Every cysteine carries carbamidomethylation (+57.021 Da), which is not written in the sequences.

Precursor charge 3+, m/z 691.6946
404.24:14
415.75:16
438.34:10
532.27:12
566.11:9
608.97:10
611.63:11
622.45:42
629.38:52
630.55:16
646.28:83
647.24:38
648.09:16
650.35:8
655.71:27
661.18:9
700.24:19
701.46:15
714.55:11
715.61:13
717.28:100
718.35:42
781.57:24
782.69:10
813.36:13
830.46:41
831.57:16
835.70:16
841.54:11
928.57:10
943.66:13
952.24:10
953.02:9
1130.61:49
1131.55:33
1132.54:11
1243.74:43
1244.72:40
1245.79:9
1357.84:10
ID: VAGPLTEIFSDIIANQNDR, secure, 99%
Modified residues: none; Calculated monoisotopic mass: 2072.0538 Da; Intensity explained: 77%; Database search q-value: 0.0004; Protein's organism: Mesomycoplasma hyopneumoniae; Observed mass: 2072.062 Da; Termini: one end was not made by the enzyme
Identified fragments:
y3 404.24
y7^2+ 415.75
b5 438.34
y4 532.27
b11^2+ 566.11
b12^2+ 622.45
y5 646.28
y5 isotope 647.24
b7-18 650.35
y6-17 700.24
b14^2+ 714.55
y6 717.28
y6 isotope 718.35
b8 781.57
b8 isotope 782.69
y7-17 813.36
y7 830.46
y7 isotope 831.57
b16^2+ 835.70
b9 928.57
y8 or y17-17^2+ 943.66
y17^2+ 952.24
b11 1130.61
b11 isotope 1131.55
b12 1243.74
b12 isotope 1244.72

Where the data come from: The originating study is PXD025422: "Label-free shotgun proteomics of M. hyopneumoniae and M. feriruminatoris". The study's record names Mesomycoplasma hyopneumoniae 232 and Mycoplasma feriruminatoris. Conditions of this sample: strain: 232; material: cells; medium: Hayflick medium without glucose with 0.5% sodium pyruvate; time: 48 h growth. The proteins underwent trypsin digestion. How were the spectra acquired? On LTQ Orbitrap Velos, using CID. Fragment masses are of low resolution, good to about 0.5 m/z.